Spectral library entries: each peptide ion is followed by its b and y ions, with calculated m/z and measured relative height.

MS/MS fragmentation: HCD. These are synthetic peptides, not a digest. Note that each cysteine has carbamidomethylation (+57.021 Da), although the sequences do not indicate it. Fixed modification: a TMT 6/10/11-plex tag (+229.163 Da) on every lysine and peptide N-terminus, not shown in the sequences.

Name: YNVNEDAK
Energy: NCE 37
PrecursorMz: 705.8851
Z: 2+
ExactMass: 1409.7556
Product m/z	rel. int.	label
376.276	36	y1
393.234	37	b1
447.313	100	y2
507.276	43	b2
562.340	19	y3
606.345	23	b3
691.382	11	y4
720.388	16	b4
805.425	31	y5
849.430	18	b5
904.494	14	y6
964.457	63	b6
1018.537	29	y7
1035.495	9	b7
END

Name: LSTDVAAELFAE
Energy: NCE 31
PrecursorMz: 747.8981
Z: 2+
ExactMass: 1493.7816
Product m/z	rel. int.	label
148.060	11	y1
219.098	19	y2
343.254	3	b1
366.166	14	y3
479.250	3	y4
531.334	1	b3
646.361	14	b4
745.429	34	b5
816.466	50	b6
887.504	31	b7
1016.546	100	b8
1129.630	36	b9
1276.699	3	b10
END

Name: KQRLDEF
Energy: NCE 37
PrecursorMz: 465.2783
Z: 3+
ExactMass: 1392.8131
Product m/z	rel. int.	label
166.086	100	y1
294.218	50	b1++
358.247	44	b2++
436.298	19	b3++
492.840	19	b4++
550.353	44	b5++
614.874	12	b6++
807.400	12	y6
END

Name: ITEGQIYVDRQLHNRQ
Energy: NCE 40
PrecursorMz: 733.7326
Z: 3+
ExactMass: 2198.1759
Product m/z	rel. int.	label
147.076	28	y1
303.178	8	y2
343.254	37	b1
417.220	15	y3
444.302	21	b2
476.265	45	y7++
533.779	8	y8++
554.279	23	y4
573.345	28	b3
630.366	31	b4
667.363	21	y5
702.888	17	b10++
721.387	9	y11++
758.425	100	b5
766.917	11	b11++
795.422	15	y6
813.927	11	y13++
823.459	19	b12++
871.509	36	b6
928.972	18	y15++
949.010	10	b14++
1034.572	12	b7
1248.667	10	b9
END

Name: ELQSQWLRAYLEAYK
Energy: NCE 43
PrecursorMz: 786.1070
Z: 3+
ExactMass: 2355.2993
Product m/z	rel. int.	label
359.213	100	b1
376.276	82	y1
472.297	47	b2
539.339	39	y2
600.355	50	b3
610.376	48	y3
621.856	7	y8++
635.859	14	b8++
671.377	6	b9++
678.398	3	y9++
687.387	26	b4
739.419	34	y4
752.909	10	b10++
771.438	5	y10++
809.451	8	b11++
815.446	62	b5
835.467	3	y11++
852.503	16	y5
873.972	15	b12++
878.983	4	y12++
909.491	4	b13++
943.012	3	y13++
999.554	7	y14++
1001.525	18	b6
1015.566	11	y6
1086.603	12	y7
1114.609	8	b7
END

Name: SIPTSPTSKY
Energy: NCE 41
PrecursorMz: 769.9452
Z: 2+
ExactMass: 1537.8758
Product m/z	rel. int.	label
430.286	91	b2
539.339	35	y2
626.371	38	y3
628.387	21	b4
679.408	4	b9++
715.419	33	b5
727.419	14	y4
824.472	100	y5
911.504	37	y6
913.519	10	b7
1000.551	7	b8
1012.551	10	y7
1109.604	39	y8
END

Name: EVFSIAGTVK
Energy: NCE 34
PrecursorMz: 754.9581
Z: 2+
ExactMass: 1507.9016
Product m/z	rel. int.	label
359.213	97	b1
376.276	82	y1
458.281	82	b2
475.344	25	y2
576.392	18	y3
605.350	59	b3
633.413	74	y4
692.382	69	b4
704.450	100	y5
805.466	52	b5
817.534	27	y6
876.503	41	b6
904.567	51	y7
933.524	14	b7
1034.572	24	b8
1051.635	53	y8
1133.640	12	b9
1150.703	31	y9
END

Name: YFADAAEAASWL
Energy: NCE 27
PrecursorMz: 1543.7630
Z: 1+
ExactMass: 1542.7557
Product m/z	rel. int.	label
393.234	16	b1
540.302	13	b2
611.339	25	b3
726.366	90	b4
797.403	42	b5
868.440	50	b6
997.483	90	b7
1068.520	90	b8
1139.557	100	b9
1226.589	72	b10
1412.668	21	b11
END